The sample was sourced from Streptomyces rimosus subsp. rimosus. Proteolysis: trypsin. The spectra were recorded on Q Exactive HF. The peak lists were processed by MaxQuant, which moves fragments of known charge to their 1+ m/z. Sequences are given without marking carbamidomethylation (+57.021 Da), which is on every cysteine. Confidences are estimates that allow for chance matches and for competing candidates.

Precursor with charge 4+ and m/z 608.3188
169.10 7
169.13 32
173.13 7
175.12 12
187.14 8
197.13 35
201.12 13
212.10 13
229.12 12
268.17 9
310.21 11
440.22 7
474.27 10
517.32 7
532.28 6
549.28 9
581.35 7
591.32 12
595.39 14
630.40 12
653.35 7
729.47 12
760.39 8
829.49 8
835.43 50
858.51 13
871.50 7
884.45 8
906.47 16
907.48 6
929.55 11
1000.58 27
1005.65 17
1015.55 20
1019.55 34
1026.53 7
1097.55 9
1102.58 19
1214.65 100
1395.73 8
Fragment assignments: {"197.13": "b2", "169.13": "a2", "175.12": "y1", "760.39": "y6", "884.45": "b17-H2O++", "653.35": "b13-H2O++", "532.28": "y4"}
Ranked matches:
1. VPVTLRPSAEDGTYALDLDELR (prob. 0.60)
Precursor neutral mass: 2429.246 Da